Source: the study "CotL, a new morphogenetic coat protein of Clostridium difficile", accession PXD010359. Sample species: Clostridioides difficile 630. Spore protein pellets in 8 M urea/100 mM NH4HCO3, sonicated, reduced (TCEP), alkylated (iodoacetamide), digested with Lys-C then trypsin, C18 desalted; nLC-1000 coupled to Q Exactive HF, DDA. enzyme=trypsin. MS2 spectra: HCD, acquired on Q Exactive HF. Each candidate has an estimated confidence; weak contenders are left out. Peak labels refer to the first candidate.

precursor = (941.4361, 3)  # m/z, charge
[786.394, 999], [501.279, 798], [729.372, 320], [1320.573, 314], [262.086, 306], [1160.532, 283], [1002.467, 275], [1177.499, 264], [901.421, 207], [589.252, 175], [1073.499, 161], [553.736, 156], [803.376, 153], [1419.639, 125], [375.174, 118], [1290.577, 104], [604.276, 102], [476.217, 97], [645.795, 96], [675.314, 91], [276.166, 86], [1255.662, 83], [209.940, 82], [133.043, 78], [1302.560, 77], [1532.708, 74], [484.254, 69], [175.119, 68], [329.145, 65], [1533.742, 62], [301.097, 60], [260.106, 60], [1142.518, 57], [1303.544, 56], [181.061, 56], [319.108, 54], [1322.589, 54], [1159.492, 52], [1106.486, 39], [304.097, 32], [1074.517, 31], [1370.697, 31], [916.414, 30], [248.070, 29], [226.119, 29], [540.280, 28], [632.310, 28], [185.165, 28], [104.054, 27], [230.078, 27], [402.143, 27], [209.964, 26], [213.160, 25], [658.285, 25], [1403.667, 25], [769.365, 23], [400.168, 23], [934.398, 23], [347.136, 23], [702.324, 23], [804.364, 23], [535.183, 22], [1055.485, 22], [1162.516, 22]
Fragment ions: 175.119 y1 +R, 276.166 y2 +T, 501.279 y4 +PQ, 729.372 y6 +PM, 786.394 y7 +G, 901.421 y8 +D, 1002.467 y9 +T, 1073.499 y10 +A, 1160.532 y11 +S, 1320.573 y12 +C[+57.0215], 1419.639 y13 +V, 1532.708 y14 +L, 262.086 b2 +NM[+15.9949], 375.174 b3 +I, 476.217 b4 +T, 604.276 b6 +GA, 675.314 b7 +A, 803.376 b8 +Q, 1177.499 b12, 1290.577 b13 +I, 1403.667 b14 +L, 484.254 y4-NH3, 769.365 y7-NH3, 1055.485 y10-H2O, 1142.518 y11-H2O, 1302.560 y12-H2O, 1303.544 y12-NH3, 540.280 b6-CH4SO, 658.285 b7-NH3, 1159.492 b12-H2O, 185.165 internal LV-CO, 213.160 internal LV, 226.119 internal PQ, 248.070 internal C[+57.0215]S, 260.106 internal QM, 301.097 internal C[+57.0215]SA-H2O, 304.097 internal MDG, 319.108 internal C[+57.0215]SA, 347.136 internal VC[+57.0215]S, 104.054 Imm-M, 133.043 Imm-C(cam)
Assignment: NM[+15.9949]ITGAAQMDGAILVC[+57.0215]SATDGPMPQTR
Probability: 0.99
Monoisotopic mass: 2821.2867 Da | Cleavages seen: 19 of 26 | Protein match: Elongation factor Tu (tuf1, Q18CE4) | Precursor neutral mass: 2821.286 Da | Stretches of unproven order: N1-M2, G5-A6, M9-A12, P22-M23, P24-Q25